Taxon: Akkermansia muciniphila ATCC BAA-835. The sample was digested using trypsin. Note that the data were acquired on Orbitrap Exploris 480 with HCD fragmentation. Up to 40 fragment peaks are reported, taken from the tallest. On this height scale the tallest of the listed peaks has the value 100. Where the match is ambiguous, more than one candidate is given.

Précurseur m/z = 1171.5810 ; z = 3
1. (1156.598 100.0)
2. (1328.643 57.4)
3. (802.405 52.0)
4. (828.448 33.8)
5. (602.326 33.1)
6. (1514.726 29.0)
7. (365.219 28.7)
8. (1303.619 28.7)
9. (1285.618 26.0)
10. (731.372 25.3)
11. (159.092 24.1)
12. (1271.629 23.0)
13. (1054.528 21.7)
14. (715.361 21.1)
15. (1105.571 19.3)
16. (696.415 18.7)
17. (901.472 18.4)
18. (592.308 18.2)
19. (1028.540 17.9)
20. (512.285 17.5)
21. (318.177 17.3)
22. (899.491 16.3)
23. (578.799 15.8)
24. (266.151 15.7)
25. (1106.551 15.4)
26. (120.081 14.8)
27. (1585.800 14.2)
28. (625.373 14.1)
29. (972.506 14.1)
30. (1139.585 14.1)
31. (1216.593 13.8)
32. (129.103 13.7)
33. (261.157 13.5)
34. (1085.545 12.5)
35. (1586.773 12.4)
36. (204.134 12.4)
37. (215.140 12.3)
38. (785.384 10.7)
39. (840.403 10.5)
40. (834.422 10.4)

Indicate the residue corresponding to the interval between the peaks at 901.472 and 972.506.
They sit 71.034 apart, and that matches alanine (A) (residue mass 71.037).

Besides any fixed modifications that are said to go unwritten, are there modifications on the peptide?
Nope.

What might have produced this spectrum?
TLVESGQIAEGMSPPAVFLAWGDPSAVAEGNLNGK
Estimated confidence: firm, 99%

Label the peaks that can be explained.
204.134 y(2), 318.177 y(3), 602.326 y(6), 731.372 y(7), 802.405 y(8), 901.472 y(9), 972.506 y(10), 1156.598 y(12), 578.799 y(12)^2, 1271.629 y(13), 1328.643 y(14), 1514.726 y(15), 1105.571 y(22)^2, 215.140 b(2), 715.361 b(7), 828.448 b(8), 899.491 b(9), 1028.540 b(10), 1085.545 b(11), 1216.593 b(12), 1303.619 b(13), 129.103 y(1)-18, 785.384 y(8)-17, 1139.585 y(12)-17, 1285.618 b(13)-18, 266.151 PPA internal, 365.219 PPAV internal, 512.285 PPAVF internal, 625.373 PPAVFL internal, 120.081 immonium F, 159.092 immonium W

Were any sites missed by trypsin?
No.

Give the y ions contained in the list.
y2, y3, y6, y7, y8, y9, y10, y12, y13, y14, y15 and y22.

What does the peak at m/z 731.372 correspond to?
mz=731.372; ion=y(7); description=the last 7 residues (EGNLNGK), charge 1+

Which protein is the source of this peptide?
Uncharacterized protein (CXT95_07790, A0A2N8ITX9), residues 46 to 80.